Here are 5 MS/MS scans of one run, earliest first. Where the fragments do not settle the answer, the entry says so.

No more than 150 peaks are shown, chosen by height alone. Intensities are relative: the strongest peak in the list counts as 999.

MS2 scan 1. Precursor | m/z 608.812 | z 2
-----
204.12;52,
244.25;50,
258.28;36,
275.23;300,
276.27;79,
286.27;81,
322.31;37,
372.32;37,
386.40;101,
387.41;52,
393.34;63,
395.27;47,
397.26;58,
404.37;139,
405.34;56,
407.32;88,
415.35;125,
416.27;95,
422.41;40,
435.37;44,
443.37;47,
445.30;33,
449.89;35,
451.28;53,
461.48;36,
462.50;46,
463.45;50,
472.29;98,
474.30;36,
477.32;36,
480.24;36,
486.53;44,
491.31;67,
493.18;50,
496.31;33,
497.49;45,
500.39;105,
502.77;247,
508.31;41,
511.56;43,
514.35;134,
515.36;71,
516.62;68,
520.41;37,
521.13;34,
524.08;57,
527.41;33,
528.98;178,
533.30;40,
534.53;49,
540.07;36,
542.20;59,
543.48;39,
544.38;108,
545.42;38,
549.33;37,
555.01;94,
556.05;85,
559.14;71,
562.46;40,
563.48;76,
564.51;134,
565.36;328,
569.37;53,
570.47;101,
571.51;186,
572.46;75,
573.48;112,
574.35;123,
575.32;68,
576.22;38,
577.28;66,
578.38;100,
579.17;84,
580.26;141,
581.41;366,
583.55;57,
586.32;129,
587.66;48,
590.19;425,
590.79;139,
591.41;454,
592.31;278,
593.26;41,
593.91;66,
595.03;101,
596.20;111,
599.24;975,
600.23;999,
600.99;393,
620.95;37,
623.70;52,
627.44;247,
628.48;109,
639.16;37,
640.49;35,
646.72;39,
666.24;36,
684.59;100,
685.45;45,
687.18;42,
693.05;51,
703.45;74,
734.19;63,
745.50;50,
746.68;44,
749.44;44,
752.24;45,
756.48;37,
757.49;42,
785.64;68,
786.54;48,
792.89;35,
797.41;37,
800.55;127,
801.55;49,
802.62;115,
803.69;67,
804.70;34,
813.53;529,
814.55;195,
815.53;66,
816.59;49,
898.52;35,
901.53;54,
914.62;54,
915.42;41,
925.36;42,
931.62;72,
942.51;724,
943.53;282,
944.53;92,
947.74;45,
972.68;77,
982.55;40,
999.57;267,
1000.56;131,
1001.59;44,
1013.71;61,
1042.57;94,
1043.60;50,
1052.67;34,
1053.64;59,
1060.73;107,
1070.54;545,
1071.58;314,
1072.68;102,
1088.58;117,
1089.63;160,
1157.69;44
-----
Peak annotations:
y3 +GAK	275.23
y4 +E	404.37
y5 +E(+57.02)	590.19
y6 +L	703.45
y7 +V	802.62
y8 +E	931.62
b2 +RE	286.27
b3 +E	415.35
b4 +V	514.35
b5 +L	627.44
b6 +E(+57.02)	813.53
b6++	407.32
b7 +E	942.51
b8 +G	999.57
b9 +A	1070.54
b3-H2O	397.26
b4-H2O	496.31
b8-NH3	982.55
y9-H2O or a9	1042.57
p-H2O++	600.23
b5 isotope	628.48
y7 isotope	803.69
b6 isotope	814.55
b7 isotope	943.53
b8 isotope	1000.56
b9 isotope	1071.58
Hits:
1. REEVLE(+57.02)EGAK (75%)

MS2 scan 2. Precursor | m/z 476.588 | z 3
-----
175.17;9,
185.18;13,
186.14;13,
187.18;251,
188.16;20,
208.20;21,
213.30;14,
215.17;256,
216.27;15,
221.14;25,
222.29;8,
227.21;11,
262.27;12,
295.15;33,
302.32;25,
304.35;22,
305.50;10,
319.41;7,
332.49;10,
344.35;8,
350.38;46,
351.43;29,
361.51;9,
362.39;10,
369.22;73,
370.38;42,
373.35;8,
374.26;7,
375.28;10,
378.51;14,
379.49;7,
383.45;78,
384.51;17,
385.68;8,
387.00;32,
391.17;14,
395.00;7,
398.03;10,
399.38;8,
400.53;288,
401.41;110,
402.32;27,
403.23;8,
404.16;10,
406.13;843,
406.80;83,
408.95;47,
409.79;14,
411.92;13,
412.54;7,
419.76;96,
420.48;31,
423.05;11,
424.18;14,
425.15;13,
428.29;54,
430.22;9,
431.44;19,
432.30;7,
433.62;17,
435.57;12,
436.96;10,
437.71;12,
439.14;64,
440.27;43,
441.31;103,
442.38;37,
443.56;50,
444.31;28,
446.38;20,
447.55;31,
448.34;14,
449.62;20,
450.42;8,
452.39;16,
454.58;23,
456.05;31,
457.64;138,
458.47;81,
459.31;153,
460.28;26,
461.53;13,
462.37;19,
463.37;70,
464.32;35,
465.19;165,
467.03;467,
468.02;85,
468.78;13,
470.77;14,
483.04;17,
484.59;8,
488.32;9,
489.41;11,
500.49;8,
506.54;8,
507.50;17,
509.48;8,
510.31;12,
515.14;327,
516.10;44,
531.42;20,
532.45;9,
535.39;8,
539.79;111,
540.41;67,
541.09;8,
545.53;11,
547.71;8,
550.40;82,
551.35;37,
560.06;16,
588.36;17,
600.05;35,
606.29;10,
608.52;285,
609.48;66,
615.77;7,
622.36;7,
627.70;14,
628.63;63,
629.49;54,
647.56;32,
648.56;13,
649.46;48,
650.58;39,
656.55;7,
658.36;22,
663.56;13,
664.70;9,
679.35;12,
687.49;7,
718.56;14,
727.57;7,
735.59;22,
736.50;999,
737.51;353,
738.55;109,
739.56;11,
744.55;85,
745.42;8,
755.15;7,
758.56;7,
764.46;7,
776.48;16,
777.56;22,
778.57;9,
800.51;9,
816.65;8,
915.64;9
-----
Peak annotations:
y5	515.14
y11++	539.79
y12++ +H	608.52
y12+++	406.13
b3 +LVH	350.38
b9++	457.64
y5 isotope	516.10
Hits:
1. LVHNAAGHLN(+0.98)GPAR (60%)

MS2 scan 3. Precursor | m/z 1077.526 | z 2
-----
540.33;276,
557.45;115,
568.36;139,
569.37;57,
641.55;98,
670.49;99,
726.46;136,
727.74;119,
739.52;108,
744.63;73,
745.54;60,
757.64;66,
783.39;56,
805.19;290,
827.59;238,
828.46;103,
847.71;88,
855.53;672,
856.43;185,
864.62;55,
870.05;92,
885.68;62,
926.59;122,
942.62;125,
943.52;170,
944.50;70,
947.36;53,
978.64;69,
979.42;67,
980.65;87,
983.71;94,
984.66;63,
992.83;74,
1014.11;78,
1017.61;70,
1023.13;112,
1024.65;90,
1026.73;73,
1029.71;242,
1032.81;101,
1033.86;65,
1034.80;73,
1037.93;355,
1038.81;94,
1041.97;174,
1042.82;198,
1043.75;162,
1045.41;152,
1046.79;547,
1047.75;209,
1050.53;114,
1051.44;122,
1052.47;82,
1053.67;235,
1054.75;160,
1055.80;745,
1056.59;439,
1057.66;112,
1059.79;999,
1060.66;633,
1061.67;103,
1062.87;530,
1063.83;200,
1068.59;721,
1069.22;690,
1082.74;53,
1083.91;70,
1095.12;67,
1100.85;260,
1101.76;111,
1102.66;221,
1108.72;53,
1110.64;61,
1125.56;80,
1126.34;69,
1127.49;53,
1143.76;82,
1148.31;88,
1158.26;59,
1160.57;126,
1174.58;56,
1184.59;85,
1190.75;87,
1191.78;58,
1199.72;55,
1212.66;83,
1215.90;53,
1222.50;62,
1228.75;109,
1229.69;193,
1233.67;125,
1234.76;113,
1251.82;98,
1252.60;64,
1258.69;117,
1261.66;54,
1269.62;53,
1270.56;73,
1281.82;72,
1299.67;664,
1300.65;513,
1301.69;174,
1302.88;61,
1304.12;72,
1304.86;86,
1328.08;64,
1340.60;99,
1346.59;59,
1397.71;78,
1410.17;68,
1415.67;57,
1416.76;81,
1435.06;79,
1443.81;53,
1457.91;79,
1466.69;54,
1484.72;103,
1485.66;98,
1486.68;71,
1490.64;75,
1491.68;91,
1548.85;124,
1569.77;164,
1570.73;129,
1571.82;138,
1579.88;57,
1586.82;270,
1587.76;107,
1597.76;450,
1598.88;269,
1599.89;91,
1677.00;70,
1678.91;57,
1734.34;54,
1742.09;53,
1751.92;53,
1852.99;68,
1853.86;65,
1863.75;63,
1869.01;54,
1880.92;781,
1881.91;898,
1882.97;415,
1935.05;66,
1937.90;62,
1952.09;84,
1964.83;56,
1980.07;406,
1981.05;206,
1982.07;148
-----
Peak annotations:
y5	557.45
y6 +L	670.49
y7 +S	757.64
y9 +AG	885.68
y10 +G	942.62
y11 +S	1029.71
y12 +A	1100.85
y14 +GA	1228.75
y15 +A	1299.67
y18 +TGE	1586.82
b5	568.36
b7 +TG	726.46
b8 +E	855.53
b9 +A	926.59
b12 +GAA	1125.56
b13 +S	1212.66
b14 +G	1269.62
b15 +A	1340.60
b16 +G	1397.71
b17 +S	1484.72
b18 +L	1597.76
b20 +PG	1751.92
b21 +E	1880.92
b22 +V	1980.07
y7-H2O	739.52
y12-H2O	1082.74
y15-H2O	1281.82
b17-H2O	1466.69
b18-H2O	1579.88
b19-H2O	1677.00
a8	827.59
a21	1852.99
a5 or y5-NH3	540.33
a6 or y15-H2O++	641.55
b10 or y21-H2O++	983.71
y18-NH3 or a18	1569.77
p-H2O++	1068.59
b5 isotope	569.37
b8 isotope	856.43
y12 isotope	1101.76
y15 isotope	1300.65
y18 isotope	1587.76
b18 isotope	1598.88
b21 isotope	1881.91
b22 isotope	1981.05
Hits:
1. AVVFETGEAGAASGAGSLPGEVR with a sodium ion in place of a proton (+21.982 Da) (unlocalised) (90%)

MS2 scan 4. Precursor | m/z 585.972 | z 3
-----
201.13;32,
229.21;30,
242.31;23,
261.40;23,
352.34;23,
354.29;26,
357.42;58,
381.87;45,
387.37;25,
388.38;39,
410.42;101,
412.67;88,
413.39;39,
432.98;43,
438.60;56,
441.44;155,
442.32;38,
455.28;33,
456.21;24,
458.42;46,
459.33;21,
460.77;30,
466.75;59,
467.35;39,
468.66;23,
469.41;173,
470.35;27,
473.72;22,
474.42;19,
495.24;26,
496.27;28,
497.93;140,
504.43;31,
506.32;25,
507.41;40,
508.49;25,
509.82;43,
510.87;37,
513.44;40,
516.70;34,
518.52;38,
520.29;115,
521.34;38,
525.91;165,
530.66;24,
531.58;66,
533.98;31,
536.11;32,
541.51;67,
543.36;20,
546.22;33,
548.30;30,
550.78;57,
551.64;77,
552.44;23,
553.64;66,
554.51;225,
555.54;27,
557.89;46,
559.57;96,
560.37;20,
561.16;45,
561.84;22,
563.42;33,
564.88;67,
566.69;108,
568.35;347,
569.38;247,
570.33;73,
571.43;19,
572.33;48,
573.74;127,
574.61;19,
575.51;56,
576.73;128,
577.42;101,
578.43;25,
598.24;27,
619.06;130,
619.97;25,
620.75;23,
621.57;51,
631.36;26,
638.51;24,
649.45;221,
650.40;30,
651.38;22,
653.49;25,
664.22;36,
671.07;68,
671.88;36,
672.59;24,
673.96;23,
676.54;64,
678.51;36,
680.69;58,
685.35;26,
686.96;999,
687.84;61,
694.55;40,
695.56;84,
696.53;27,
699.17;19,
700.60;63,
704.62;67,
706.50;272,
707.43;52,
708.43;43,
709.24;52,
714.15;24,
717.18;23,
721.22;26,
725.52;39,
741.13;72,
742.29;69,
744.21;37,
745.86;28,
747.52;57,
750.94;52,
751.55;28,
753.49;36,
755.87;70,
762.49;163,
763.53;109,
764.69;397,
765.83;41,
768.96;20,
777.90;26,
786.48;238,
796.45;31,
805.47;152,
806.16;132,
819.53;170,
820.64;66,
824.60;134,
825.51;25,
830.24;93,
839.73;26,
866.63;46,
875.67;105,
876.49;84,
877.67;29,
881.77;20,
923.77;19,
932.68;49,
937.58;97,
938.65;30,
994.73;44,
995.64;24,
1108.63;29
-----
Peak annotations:
y4	520.29
y5 +E(+57.02)	706.50
y6 +I	819.53
y6++	410.42
y7 +L	932.68
y12++	764.69
b2 +DI	229.21
b3 +K	357.42
b6 +PQL	695.56
b7 +E	824.60
b7++	412.67
b8 +L	937.58
b8++	469.41
b9++ +I	525.91
b10++ +E(+57.02)	619.06
b13++ +DEE	805.47
a5	554.51
y4 isotope	521.34
b6 isotope	696.53
y5 isotope	707.43
y6 isotope	820.64
b7 isotope	825.51
b8 isotope	938.65
Hits:
1. DIKPQLELIE(+57.02)DEEK (50%)
2. DIKPQLELIED(+57.02)EEK (15%)
The doubt is over which residue is modified.

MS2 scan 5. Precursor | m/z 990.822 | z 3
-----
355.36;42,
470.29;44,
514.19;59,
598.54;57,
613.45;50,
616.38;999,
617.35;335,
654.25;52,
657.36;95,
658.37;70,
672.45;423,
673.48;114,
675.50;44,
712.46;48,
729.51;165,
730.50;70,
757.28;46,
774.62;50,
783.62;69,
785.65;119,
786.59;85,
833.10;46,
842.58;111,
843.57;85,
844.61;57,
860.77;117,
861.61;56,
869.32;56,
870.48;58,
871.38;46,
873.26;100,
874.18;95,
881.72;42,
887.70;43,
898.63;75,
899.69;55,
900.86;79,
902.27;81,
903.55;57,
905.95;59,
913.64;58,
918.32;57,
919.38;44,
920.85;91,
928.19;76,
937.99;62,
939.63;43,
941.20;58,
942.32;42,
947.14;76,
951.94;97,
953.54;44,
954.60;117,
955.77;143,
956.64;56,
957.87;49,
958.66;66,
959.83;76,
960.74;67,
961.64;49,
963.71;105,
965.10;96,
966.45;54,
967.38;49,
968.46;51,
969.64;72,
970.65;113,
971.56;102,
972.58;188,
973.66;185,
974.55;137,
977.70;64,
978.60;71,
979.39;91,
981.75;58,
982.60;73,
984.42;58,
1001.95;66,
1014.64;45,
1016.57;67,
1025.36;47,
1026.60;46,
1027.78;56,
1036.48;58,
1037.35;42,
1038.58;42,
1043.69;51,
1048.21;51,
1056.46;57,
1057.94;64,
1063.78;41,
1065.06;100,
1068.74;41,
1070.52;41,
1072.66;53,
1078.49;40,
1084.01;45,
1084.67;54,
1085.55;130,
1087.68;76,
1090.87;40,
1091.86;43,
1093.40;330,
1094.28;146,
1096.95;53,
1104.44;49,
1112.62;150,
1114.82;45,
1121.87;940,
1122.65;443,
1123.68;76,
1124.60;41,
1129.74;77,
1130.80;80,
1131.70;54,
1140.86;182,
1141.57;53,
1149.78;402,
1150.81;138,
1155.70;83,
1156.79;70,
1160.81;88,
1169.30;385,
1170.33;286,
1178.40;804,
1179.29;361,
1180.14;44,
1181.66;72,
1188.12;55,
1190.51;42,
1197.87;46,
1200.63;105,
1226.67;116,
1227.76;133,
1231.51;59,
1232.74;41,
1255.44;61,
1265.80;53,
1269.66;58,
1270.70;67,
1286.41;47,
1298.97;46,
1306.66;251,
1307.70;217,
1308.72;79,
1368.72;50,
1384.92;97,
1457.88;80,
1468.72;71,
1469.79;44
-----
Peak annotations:
y5	616.38
y6 +L	729.51
y7 +L	842.58
y8 +Q	970.65
y16++	873.26
y18++ +LA	965.10
y21++ +LGS	1093.40
b8	898.63
b9 +G	955.77
b11 +SL	1155.70
b21++	1065.06
b22++ +L	1121.87
b23++ +L	1178.40
y12-NH3	1384.92
b23-H2O++	1169.30
b7 or b16++	785.65
b12 or b24++	1226.67
y5 isotope	617.35
y6 isotope	730.50
b8 isotope	899.69
b9 isotope	956.64
b11 isotope	1156.79
Hits:
1. (+57.02)-SPQAQDTLGSLAGGQTGC(+57.02)TIQLLPEQDK (30%)
2. SPQAQD(+57.02)TLGSLAGGQTGC(+57.02)TIQLLPEQDK (5%)
The doubt is over which residue is modified.

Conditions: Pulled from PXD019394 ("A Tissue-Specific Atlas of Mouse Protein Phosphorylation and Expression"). The sample was sourced from Mus musculus. Part of a tissue atlas of mouse protein expression and phosphorylation across nine tissues. These runs hold brain protein expression profiled by GeLC-MS, with 12 gel slices, and testis phosphoproteome profiled by SCX fractionation and IMAC enrichment, with 12 fractions each injected twice. The sample: run type: fraction series; material: brain; extract: whole proteome, in-gel tryptic digest; fraction: 1. Digest: trypsin. Mass spectrometer: LTQ Orbitrap. Fragmentation method: CID. Fragment masses are of low resolution, good to about 0.5 m/z.